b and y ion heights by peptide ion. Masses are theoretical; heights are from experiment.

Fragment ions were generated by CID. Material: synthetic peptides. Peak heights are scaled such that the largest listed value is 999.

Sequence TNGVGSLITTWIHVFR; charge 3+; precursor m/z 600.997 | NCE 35
m/z: 175.1190; relInt: 3; annotation: y(1) | m/z: 211.1315; relInt: 5; annotation: y(3)++ | m/z: 216.0979; relInt: 35; annotation: b(2) | m/z: 273.1194; relInt: 28; annotation: b(3) | m/z: 279.6610; relInt: 6; annotation: y(4)++
m/z: 322.1874; relInt: 18; annotation: y(2) | m/z: 336.2030; relInt: 6; annotation: y(5)++ | m/z: 372.1878; relInt: 31; annotation: b(4) | m/z: 421.2558; relInt: 19; annotation: y(3) | m/z: 429.2092; relInt: 18; annotation: b(5)
m/z: 429.2427; relInt: 18; annotation: y(6)++ | m/z: 479.7665; relInt: 26; annotation: y(7)++ | m/z: 516.2413; relInt: 7; annotation: b(6) | m/z: 530.2903; relInt: 89; annotation: y(8)++ | m/z: 558.3147; relInt: 56; annotation: y(4)
m/z: 586.8324; relInt: 121; annotation: y(9)++ | m/z: 629.3253; relInt: 8; annotation: b(7) | m/z: 643.3744; relInt: 91; annotation: y(10)++ | m/z: 671.3987; relInt: 31; annotation: y(5) | m/z: 686.8904; relInt: 148; annotation: y(11)++
m/z: 690.8671; relInt: 2; annotation: b(13)++ | m/z: 715.4012; relInt: 999; annotation: y(12)++ | m/z: 740.4014; relInt: 5; annotation: b(14)++ | m/z: 742.4094; relInt: 6; annotation: b(8) | m/z: 764.9354; relInt: 164; annotation: y(13)++
m/z: 793.4461; relInt: 673; annotation: y(14)++ | m/z: 813.9355; relInt: 2; annotation: b(15)++ | m/z: 850.4676; relInt: 20; annotation: y(15)++ | m/z: 857.4781; relInt: 17; annotation: y(6) | m/z: 944.5048; relInt: 1; annotation: b(10)
m/z: 958.5258; relInt: 12; annotation: y(7) | m/z: 1059.5735; relInt: 21; annotation: y(8) | m/z: 1130.5841; relInt: 2; annotation: b(11) | m/z: 1172.6575; relInt: 6; annotation: y(9) | m/z: 1243.6681; relInt: 1; annotation: b(12)
m/z: 1285.7416; relInt: 1; annotation: y(10) | m/z: 1372.7736; relInt: 1; annotation: y(11) | m/z: 1429.7950; relInt: 1; annotation: y(12)

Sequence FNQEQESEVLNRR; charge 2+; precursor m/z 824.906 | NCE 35
m/z: 262.1186; relInt: 228; annotation: b(2) | m/z: 331.2201; relInt: 112; annotation: y(2) | m/z: 390.1772; relInt: 359; annotation: b(3) | m/z: 393.7327; relInt: 94; annotation: y(6)++ | m/z: 437.2487; relInt: 373; annotation: y(7)++
m/z: 445.2630; relInt: 224; annotation: y(3) | m/z: 519.2198; relInt: 517; annotation: b(4) | m/z: 558.3470; relInt: 270; annotation: y(4) | m/z: 565.7993; relInt: 766; annotation: y(9)++ | m/z: 630.3206; relInt: 402; annotation: y(10)++
m/z: 647.2784; relInt: 229; annotation: b(5) | m/z: 657.4155; relInt: 767; annotation: y(5) | m/z: 694.3499; relInt: 543; annotation: y(11)++ | m/z: 751.3713; relInt: 413; annotation: y(12)++ | m/z: 776.3210; relInt: 999; annotation: b(6)
m/z: 786.4581; relInt: 466; annotation: y(6) | m/z: 863.3530; relInt: 67; annotation: b(7) | m/z: 873.4901; relInt: 676; annotation: y(7) | m/z: 992.3956; relInt: 118; annotation: b(8) | m/z: 1002.5327; relInt: 94; annotation: y(8)
m/z: 1091.4640; relInt: 129; annotation: b(9) | m/z: 1130.5913; relInt: 164; annotation: y(9) | m/z: 1204.5481; relInt: 99; annotation: b(10) | m/z: 1259.6339; relInt: 111; annotation: y(10) | m/z: 1387.6924; relInt: 37; annotation: y(11)
m/z: 1474.6921; relInt: 702; annotation: b(12)

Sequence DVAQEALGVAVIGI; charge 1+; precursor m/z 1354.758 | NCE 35
m/z: 401.2758; relInt: 1; annotation: y(4) | m/z: 414.1983; relInt: 1; annotation: b(4) | m/z: 472.3130; relInt: 1; annotation: y(5) | m/z: 543.2409; relInt: 2; annotation: b(5) | m/z: 571.3813; relInt: 1; annotation: y(6)
m/z: 614.2780; relInt: 8; annotation: b(6) | m/z: 628.4028; relInt: 12; annotation: y(7) | m/z: 727.3621; relInt: 43; annotation: b(7) | m/z: 741.4869; relInt: 14; annotation: y(8) | m/z: 784.3835; relInt: 55; annotation: b(8)
m/z: 812.5240; relInt: 10; annotation: y(9) | m/z: 883.4520; relInt: 400; annotation: b(9) | m/z: 941.5666; relInt: 5; annotation: y(10) | m/z: 954.4891; relInt: 418; annotation: b(10) | m/z: 1053.5575; relInt: 811; annotation: b(11)
m/z: 1069.6252; relInt: 7; annotation: y(11) | m/z: 1140.6624; relInt: 5; annotation: y(12) | m/z: 1166.6416; relInt: 999; annotation: b(12) | m/z: 1223.6631; relInt: 446; annotation: b(13) | m/z: 1239.7307; relInt: 1; annotation: y(13)

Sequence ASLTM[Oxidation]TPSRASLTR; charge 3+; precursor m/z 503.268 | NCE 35
m/z: 159.0764; relInt: 39; annotation: b(2) | m/z: 175.1190; relInt: 3; annotation: y(1) | m/z: 195.1290; relInt: 1; annotation: y(3)++ | m/z: 272.1605; relInt: 15; annotation: b(3) | m/z: 274.1635; relInt: 5; annotation: y(5)++
m/z: 276.1666; relInt: 6; annotation: y(2) | m/z: 352.2141; relInt: 6; annotation: y(6)++ | m/z: 373.2082; relInt: 49; annotation: b(4) | m/z: 389.2507; relInt: 15; annotation: y(3) | m/z: 395.7301; relInt: 8; annotation: y(7)++
m/z: 476.2827; relInt: 96; annotation: y(4) | m/z: 481.2422; relInt: 13; annotation: b(9)++ | m/z: 494.7803; relInt: 182; annotation: y(9)++ | m/z: 516.7607; relInt: 5; annotation: b(10)++ | m/z: 520.2436; relInt: 17; annotation: b(5)
m/z: 547.3198; relInt: 13; annotation: y(5) | m/z: 560.2768; relInt: 14; annotation: b(11)++ | m/z: 568.2980; relInt: 195; annotation: y(10)++ | m/z: 616.8188; relInt: 16; annotation: b(12)++ | m/z: 618.8219; relInt: 999; annotation: y(11)++
m/z: 621.2913; relInt: 16; annotation: b(6) | m/z: 667.3427; relInt: 26; annotation: b(13)++ | m/z: 675.3639; relInt: 862; annotation: y(12)++ | m/z: 703.4210; relInt: 2; annotation: y(6) | m/z: 718.3440; relInt: 2; annotation: b(7)
m/z: 718.8799; relInt: 101; annotation: y(13)++ | m/z: 790.4530; relInt: 1; annotation: y(7) | m/z: 805.3760; relInt: 3; annotation: b(8) | m/z: 887.5057; relInt: 1; annotation: y(8) | m/z: 961.4772; relInt: 1; annotation: b(9)
m/z: 1032.5143; relInt: 1; annotation: b(10) | m/z: 1119.5463; relInt: 1; annotation: b(11)

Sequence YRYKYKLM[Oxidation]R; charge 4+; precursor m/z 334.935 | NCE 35
m/z: 160.5895; relInt: 20; annotation: b(2)++ | m/z: 175.1190; relInt: 166; annotation: y(1) | m/z: 188.4493; relInt: 7; annotation: y(4)+++ | m/z: 218.1228; relInt: 117; annotation: y(3)++ | m/z: 242.1212; relInt: 53; annotation: b(3)++
m/z: 242.8038; relInt: 139; annotation: y(5)+++ | m/z: 282.1703; relInt: 185; annotation: y(4)++ | m/z: 301.5009; relInt: 177; annotation: b(6)+++ | m/z: 306.1686; relInt: 277; annotation: b(4)++ | m/z: 320.1717; relInt: 636; annotation: b(2)
m/z: 322.1544; relInt: 298; annotation: y(2) | m/z: 339.1956; relInt: 160; annotation: b(7)+++ | m/z: 339.8565; relInt: 51; annotation: y(7)+++ | m/z: 363.7020; relInt: 999; annotation: y(5)++ | m/z: 388.2074; relInt: 199; annotation: b(8)+++
m/z: 391.8902; relInt: 532; annotation: y(8)+++ | m/z: 427.7495; relInt: 120; annotation: y(6)++ | m/z: 435.2384; relInt: 482; annotation: y(3) | m/z: 451.7478; relInt: 661; annotation: b(6)++ | m/z: 483.2350; relInt: 230; annotation: b(3)
m/z: 508.2898; relInt: 24; annotation: b(7)++ | m/z: 509.2811; relInt: 50; annotation: y(7)++ | m/z: 563.3334; relInt: 45; annotation: y(4) | m/z: 581.8075; relInt: 2; annotation: b(8)++ | m/z: 611.3300; relInt: 118; annotation: b(4)
m/z: 726.3967; relInt: 12; annotation: y(5) | m/z: 774.3933; relInt: 12; annotation: b(5)